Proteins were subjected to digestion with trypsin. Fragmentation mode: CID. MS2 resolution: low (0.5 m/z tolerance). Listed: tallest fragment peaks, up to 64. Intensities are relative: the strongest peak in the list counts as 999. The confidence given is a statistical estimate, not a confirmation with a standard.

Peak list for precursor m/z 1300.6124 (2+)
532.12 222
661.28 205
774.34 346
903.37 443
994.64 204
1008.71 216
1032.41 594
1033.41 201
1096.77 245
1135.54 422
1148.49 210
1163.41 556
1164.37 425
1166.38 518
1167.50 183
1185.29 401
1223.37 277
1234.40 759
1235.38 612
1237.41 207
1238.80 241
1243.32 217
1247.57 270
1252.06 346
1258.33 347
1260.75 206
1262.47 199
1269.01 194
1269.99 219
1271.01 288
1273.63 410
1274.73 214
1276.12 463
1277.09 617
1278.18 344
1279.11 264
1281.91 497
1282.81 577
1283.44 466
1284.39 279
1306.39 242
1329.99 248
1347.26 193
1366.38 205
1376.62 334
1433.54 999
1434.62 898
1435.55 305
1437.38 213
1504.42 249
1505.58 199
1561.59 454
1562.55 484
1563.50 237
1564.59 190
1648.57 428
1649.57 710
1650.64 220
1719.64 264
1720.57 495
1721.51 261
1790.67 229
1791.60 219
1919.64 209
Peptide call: MVVSTYQAASGAGAAAMEELEQQTR isolated at M+1 - 90%
Neutral mass: 2599.210 Da (M+1 peak) | Residues the ladder does not order: M1-V3, S4-Q7, G11-A12, Q22-R25
Assignments:
1433.54  y13
1434.62  y13 M+1
1234.40  y10
1235.38  y10 M+1
1032.41  y8
1163.41  y9
1166.38  b12
1562.55  y15 M+1
1561.59  y15
903.37  y7
1648.57  y16
1164.37  y9 M+1
1135.54  y22++
774.34  y6
1376.62  y12
1223.37  b13
1719.64  y17
1790.67  y18
532.12  y4
1791.60  y18 M+1
1148.49  b12-H2O
661.28  y5
1033.41  y8 M+1
1167.50  b12 M+1